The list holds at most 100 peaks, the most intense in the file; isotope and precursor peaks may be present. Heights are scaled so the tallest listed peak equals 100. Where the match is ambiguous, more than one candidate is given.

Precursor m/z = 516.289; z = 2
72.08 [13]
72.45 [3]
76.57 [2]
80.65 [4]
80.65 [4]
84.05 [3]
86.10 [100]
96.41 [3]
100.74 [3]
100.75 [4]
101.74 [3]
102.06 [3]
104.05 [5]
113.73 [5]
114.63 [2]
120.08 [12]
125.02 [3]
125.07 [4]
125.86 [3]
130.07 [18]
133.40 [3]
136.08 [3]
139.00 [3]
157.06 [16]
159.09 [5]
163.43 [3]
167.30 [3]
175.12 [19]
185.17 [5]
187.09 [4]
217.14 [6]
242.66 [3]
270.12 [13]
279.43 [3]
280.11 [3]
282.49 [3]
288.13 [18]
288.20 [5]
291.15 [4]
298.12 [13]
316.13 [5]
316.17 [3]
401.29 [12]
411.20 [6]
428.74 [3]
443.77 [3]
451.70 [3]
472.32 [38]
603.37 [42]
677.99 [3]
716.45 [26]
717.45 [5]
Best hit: EWLMALIR, confident
Mods: none
Molecular formula: C48H78N12O11S
Monoisotopic mass: 1030.5634 Da
Share of listed intensity explained: 64%
Measured neutral mass: 1030.563 Da
Stretches of unproven order: E1-W2
Peaks accounted for:
mz,ion
84.05,imm(E-H2O)
86.10,imm(L/I)
102.06,a1
104.05,imm(M)
159.09,imm(W)
175.12,y1
288.13,a2
288.20,y2
298.12,b2-H2O
316.13,b2
316.17,internal-LMA
401.29,y3
411.20,b3-H2O
472.32,y4
603.37,y5
716.45,y6
717.45,y6 isotope

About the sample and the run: The peptides result from digestion with trypsin. MS used: Q Exactive.